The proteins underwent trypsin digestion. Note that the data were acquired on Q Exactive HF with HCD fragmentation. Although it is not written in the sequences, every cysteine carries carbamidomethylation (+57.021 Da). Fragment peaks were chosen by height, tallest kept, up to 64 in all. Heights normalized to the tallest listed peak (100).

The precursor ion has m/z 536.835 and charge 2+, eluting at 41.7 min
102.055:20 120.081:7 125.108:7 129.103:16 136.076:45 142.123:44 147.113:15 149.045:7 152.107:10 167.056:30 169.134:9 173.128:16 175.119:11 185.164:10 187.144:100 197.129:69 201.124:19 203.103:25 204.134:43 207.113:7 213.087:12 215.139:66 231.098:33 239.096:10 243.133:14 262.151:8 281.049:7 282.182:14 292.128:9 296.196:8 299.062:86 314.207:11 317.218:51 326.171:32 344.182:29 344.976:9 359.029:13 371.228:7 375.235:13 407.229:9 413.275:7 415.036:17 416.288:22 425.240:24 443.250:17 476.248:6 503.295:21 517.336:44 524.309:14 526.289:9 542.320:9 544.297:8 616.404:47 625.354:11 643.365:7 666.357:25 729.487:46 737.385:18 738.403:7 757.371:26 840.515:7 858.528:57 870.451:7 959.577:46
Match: ITELVTVLGK (prob. 99%)
PTMs: none
Formula: C49H89N11O15
Calculated mass: 1071.6540 Da
Precursor neutral mass: 1071.655 Da
Peptide ends: one end was not made by the enzyme
Order not shown by the fragments: none
Annotation:
102.055  E immonium
129.103  y1-H2O
147.113  y1
173.128  int(VT-CO)
187.144  a2
197.129  b2-H2O
201.124  int(VT)
203.103  int(TE-CO)
204.134  y2
213.087  int(TE-H2O)
215.139  b2
231.098  int(TE)
243.133  int(EL)
296.196  int(LVT-H2O)
314.207  int(LVT)
317.218  y3
326.171  b3-H2O
344.182  b3
371.228  int(TVLG)
413.275  int(LVTV)
416.288  y4
443.250  int(TELV)
517.336  y5
616.404  y6
729.487  y7
840.515  y8-H2O
858.528  y8
959.577  y9